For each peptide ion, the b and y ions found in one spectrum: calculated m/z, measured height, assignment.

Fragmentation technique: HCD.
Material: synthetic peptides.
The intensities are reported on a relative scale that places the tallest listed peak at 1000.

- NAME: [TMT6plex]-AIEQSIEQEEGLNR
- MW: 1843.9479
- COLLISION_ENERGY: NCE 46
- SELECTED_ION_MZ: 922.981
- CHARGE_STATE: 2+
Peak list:
  175.119 / 400 = y1
  289.162 / 60 = y2
  301.207 / 1000 = b1
  402.246 / 30 = y3
  414.291 / 360 = b2
  459.267 / 240 = y4
  543.334 / 400 = b3
  588.310 / 100 = y5
  671.393 / 260 = b4
  717.353 / 20 = y6
  758.425 / 250 = b5
  845.411 / 40 = y7
  871.509 / 40 = b6
  974.454 / 10 = y8
  1000.551 / 50 = b7
  1174.570 / 10 = y10

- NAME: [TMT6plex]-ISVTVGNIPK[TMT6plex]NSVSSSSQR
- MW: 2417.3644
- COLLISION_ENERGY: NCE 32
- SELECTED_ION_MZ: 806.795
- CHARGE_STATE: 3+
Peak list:
  175.119 / 250 = y1
  303.178 / 17 = y2
  343.254 / 400 = b1
  390.210 / 17 = y3
  430.286 / 167 = b2
  477.242 / 33 = y4
  529.355 / 183 = b3
  564.274 / 50 = y5
  630.402 / 233 = b4
  651.306 / 117 = y6
  703.383 / 1000 = y11^2+
  729.471 / 167 = b5
  734.469 / 150 = b10^2+
  750.374 / 67 = y7
  759.925 / 150 = y12^2+
  786.492 / 183 = b6
  791.490 / 133 = b11^2+
  816.947 / 67 = y13^2+
  835.006 / 133 = b12^2+
  837.406 / 100 = y8
  845.458 / 267 = y14^2+
  884.540 / 150 = b13^2+
  894.992 / 133 = y15^2+
  900.535 / 517 = b7
  928.056 / 67 = b14^2+
  945.516 / 317 = y16^2+
  951.449 / 117 = y9
  971.572 / 67 = b15^2+
  995.050 / 167 = y17^2+
  1013.619 / 283 = b8
  1015.088 / 50 = b16^2+
  1038.566 / 667 = y18^2+
  1058.604 / 50 = b17^2+
  1122.634 / 250 = b18^2+
  1308.707 / 33 = y10
  1405.760 / 400 = y11
  1689.908 / 17 = y14

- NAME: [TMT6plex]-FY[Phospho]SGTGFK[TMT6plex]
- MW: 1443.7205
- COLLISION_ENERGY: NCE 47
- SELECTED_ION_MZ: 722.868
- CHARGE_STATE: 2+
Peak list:
  376.276 / 750 = y1
  377.239 / 1000 = b1
  523.344 / 190 = y2
  580.366 / 300 = y3
  620.268 / 240 = b2
  681.413 / 110 = y4
  707.300 / 110 = b3
  738.435 / 120 = y5
  764.322 / 90 = b4
  825.467 / 100 = y6
  922.391 / 40 = b6

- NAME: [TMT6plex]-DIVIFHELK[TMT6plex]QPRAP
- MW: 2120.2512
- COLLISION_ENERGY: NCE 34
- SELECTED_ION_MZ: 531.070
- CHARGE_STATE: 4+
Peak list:
  116.071 / 50 = y1
  187.108 / 10 = y2
  343.209 / 10 = y3
  345.197 / 120 = b1
  435.593 / 450 = y9^3+
  440.262 / 100 = y4
  458.281 / 390 = b2
  463.293 / 130 = y6^2+
  477.784 / 110 = b6^2+
  484.616 / 130 = y10^3+
  518.653 / 60 = b9^3+
  519.835 / 460 = y7^2+
  522.310 / 30 = y11^3+
  542.305 / 130 = b7^2+
  555.333 / 20 = y12^3+
  557.350 / 820 = b3
  561.340 / 80 = b10^3+
  568.320 / 50 = y5
  584.356 / 1000 = y8^2+
  598.847 / 30 = b8^2+
  645.724 / 20 = b12^3+
  652.885 / 990 = y9^2+
  670.434 / 600 = b4
  726.420 / 500 = y10^2+
  782.962 / 140 = y11^2+
  817.502 / 260 = b5
  1038.662 / 10 = y7

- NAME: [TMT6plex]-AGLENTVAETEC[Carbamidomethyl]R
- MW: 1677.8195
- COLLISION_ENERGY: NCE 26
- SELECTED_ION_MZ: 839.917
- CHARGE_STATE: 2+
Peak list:
  175.119 / 270 = y1
  301.207 / 430 = b1
  335.150 / 1000 = y2
  358.229 / 140 = b2
  464.192 / 60 = y3
  471.313 / 290 = b3
  565.240 / 560 = y4
  600.355 / 420 = b4
  694.282 / 80 = y5
  714.398 / 140 = b5
  765.320 / 270 = y6
  815.446 / 230 = b6
  864.388 / 150 = y7
  914.514 / 390 = b7
  965.436 / 120 = y8
  985.552 / 270 = b8
  1079.479 / 340 = y9
  1114.594 / 500 = b9
  1208.521 / 210 = y10
  1344.684 / 500 = b11
  1378.627 / 330 = y12
  1504.715 / 120 = b12

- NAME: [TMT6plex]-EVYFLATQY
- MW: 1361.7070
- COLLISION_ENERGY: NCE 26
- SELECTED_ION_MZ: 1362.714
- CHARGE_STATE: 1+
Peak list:
  310.140 / 10 = y2
  359.213 / 110 = b1
  411.187 / 10 = y3
  458.281 / 220 = b2
  595.309 / 10 = y5
  621.345 / 390 = b3
  742.377 / 10 = y6
  768.413 / 710 = b4
  881.497 / 1000 = b5
  905.440 / 10 = y7
  952.534 / 970 = b6
  1053.582 / 490 = b7
  1181.640 / 320 = b8

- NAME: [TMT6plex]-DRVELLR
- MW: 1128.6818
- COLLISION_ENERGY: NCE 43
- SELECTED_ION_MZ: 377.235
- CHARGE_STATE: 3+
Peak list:
  175.119 / 1000 = y1
  251.153 / 300 = b2^2+
  288.203 / 240 = y2
  300.687 / 60 = b3^2+
  345.197 / 300 = b1
  365.208 / 490 = b4^2+
  393.253 / 80 = y6^2+
  401.287 / 280 = y3
  421.750 / 40 = b5^2+
  501.298 / 10 = b2
  530.330 / 260 = y4
  629.398 / 120 = y5
  729.409 / 20 = b4

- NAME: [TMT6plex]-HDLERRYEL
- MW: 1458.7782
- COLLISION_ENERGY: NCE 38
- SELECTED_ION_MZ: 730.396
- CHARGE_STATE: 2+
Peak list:
  367.229 / 200 = b1
  433.230 / 60 = y6^2+
  482.256 / 1000 = b2
  489.772 / 240 = y7^2+
  518.796 / 170 = b6^2+
  547.285 / 100 = y8^2+
  580.309 / 210 = y4
  595.340 / 110 = b3
  600.328 / 130 = b7^2+
  664.849 / 780 = b8^2+
  724.383 / 380 = b4
  736.410 / 400 = y5
  880.484 / 80 = b5
  978.537 / 420 = y7
  1093.564 / 90 = y8

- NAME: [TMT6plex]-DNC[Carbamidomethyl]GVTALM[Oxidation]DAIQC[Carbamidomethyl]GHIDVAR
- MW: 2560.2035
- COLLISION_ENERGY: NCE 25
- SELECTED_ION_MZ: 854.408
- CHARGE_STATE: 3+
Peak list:
  175.119 / 350 = y1
  246.156 / 250 = y2
  345.224 / 280 = y3
  460.251 / 380 = y4
  464.227 / 110 = y8^2+
  528.256 / 270 = y9^2+
  573.336 / 200 = y5
  584.798 / 250 = y10^2+
  620.317 / 410 = y11^2+
  677.830 / 180 = y12^2+
  710.394 / 200 = y6
  751.348 / 150 = y13^2+
  767.416 / 510 = y7
  775.361 / 520 = b5
  876.408 / 330 = b6
  927.447 / 760 = y8
  947.445 / 740 = b7
  994.945 / 180 = b16^2+
  1051.487 / 240 = b17^2+
  1051.993 / 280 = y19^2+
  1055.505 / 1000 = y9
  1060.529 / 450 = b8
  1109.014 / 240 = y20^2+
  1158.535 / 300 = b19^2+
  1168.589 / 430 = y10
  1194.053 / 230 = b20^2+
  1322.592 / 180 = b10
  1354.653 / 240 = y12
  1393.629 / 230 = b11

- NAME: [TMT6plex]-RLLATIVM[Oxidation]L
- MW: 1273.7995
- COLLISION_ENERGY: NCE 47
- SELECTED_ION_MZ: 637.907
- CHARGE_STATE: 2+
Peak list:
  132.102 / 90 = y1
  279.137 / 250 = y2
  342.242 / 220 = b4^2+
  378.206 / 10 = y3
  386.271 / 340 = b1
  392.766 / 1000 = b5^2+
  449.308 / 470 = b6^2+
  498.842 / 120 = b7^2+
  499.355 / 110 = b2
  612.439 / 110 = b3
  683.477 / 200 = b4
  784.524 / 710 = b5
  897.608 / 280 = b6
  996.677 / 50 = b7

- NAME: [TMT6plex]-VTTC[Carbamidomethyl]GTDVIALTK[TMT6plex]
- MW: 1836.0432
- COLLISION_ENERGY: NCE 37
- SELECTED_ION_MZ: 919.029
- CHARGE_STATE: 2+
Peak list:
  329.239 / 710 = b1
  376.276 / 580 = y1
  430.286 / 360 = b2
  477.323 / 610 = y2
  531.334 / 240 = b3
  590.407 / 450 = y3
  661.445 / 630 = y4
  691.365 / 180 = b4
  748.386 / 100 = b5
  774.529 / 330 = y5
  849.434 / 120 = b6
  873.597 / 310 = y6
  964.461 / 1000 = b7
  988.624 / 100 = y7
  1063.529 / 550 = b8
  1089.672 / 50 = y8
  1146.693 / 160 = y9
  1176.613 / 390 = b9
  1247.650 / 350 = b10
  1306.724 / 110 = y10
  1360.734 / 150 = b11
  1407.771 / 90 = y11
  1461.782 / 60 = b12
  1508.819 / 190 = y12

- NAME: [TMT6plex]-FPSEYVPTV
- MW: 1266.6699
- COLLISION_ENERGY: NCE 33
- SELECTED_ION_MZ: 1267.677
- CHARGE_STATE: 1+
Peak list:
  219.134 / 20 = y2
  316.187 / 80 = y3
  377.239 / 480 = b1
  415.255 / 20 = y4
  474.291 / 30 = b2
  561.323 / 70 = b3
  690.366 / 520 = b4
  853.429 / 1000 = b5
  891.446 / 20 = y8
  952.498 / 610 = b6
  1049.551 / 10 = b7
  1150.598 / 30 = b8

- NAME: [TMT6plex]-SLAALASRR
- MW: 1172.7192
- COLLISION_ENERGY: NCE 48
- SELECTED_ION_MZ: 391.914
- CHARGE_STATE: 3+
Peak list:
  166.114 / 10 = y2^2+
  175.119 / 990 = y1
  209.630 / 10 = y3^2+
  245.148 / 30 = y4^2+
  301.690 / 30 = y5^2+
  317.202 / 1000 = b1
  331.220 / 10 = y2
  337.209 / 30 = y6^2+
  372.727 / 30 = y7^2+
  418.252 / 30 = y3
  430.286 / 990 = b2
  489.289 / 50 = y4
  501.323 / 780 = b3
  572.361 / 180 = b4
  602.373 / 10 = y5
  673.410 / 10 = y6
  685.445 / 10 = b5